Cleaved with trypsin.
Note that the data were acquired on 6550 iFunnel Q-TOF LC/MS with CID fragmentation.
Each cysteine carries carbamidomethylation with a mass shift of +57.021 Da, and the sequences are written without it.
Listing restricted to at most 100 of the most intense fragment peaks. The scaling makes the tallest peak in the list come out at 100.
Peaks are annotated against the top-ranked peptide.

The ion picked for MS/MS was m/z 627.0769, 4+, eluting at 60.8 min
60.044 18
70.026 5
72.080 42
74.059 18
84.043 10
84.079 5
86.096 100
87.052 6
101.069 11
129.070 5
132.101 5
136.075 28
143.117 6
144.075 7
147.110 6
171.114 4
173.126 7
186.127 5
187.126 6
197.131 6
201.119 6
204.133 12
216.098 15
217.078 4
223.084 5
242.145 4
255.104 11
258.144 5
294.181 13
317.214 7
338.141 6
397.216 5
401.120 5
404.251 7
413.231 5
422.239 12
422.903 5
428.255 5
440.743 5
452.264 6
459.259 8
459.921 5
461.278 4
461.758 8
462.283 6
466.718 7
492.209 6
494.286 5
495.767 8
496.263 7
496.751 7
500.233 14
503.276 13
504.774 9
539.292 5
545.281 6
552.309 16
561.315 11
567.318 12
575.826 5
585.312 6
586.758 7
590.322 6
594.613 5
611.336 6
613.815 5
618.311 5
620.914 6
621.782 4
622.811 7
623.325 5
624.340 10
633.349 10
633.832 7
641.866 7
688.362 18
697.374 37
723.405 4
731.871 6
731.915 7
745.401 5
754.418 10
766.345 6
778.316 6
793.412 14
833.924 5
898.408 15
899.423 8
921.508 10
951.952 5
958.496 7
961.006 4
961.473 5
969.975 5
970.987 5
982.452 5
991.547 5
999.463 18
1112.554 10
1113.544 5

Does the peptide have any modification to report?
Modifications to report: none.

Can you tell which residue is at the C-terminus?
Lysine, i.e. K.

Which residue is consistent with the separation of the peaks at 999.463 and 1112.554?
Observed 113.091, residue mass 113.084, matched to leucine or isoleucine (L/I).

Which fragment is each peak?
60.044: Imm-S
72.080: Imm-V
74.059: y1 2+
84.043: Imm-Q-NH3
84.079: Imm-K-NH3
86.096: Imm-L/I
101.069: Imm-Q
136.075: Imm-Y
147.110: y1
204.133: y2
216.098: internal SQ
217.078: internal TD
258.144: internal SLG
317.214: y3
404.251: y4
452.264: b9-H2O 2+
495.767: b10-H2O 2+
496.263: b10-NH3 2+
500.233: y9 2+
503.276: b5-H2O
504.774: b10 2+
552.309: b11-H2O 2+
561.315: b11 2+
567.318: y5
622.811: parent-NH3 4+
624.340: b13-H2O 2+
633.349: b13 2+
688.362: b14-H2O 2+
697.374: b14 2+
745.401: b15-NH3 2+
766.345: y7-NH3
833.924: y16-NH3 2+
898.408: y8
921.508: b9
961.473: b19-NH3 2+
969.975: b19 2+
982.452: y9-NH3
999.463: y9
1112.554: y10

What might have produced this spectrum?
KPAHSSLTVSLGSQLTDDTYSLGK 0.99

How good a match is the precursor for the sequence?
Against the calculated m/z of 627.0762, the error is +1.1 ppm.

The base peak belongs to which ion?
m/z 86.096 corresponds to Imm-L/I, i.e. the immonium ion of leucine or isoleucine.

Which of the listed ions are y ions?
y1, y2, y3, y4, y5, y8, y9 and y10.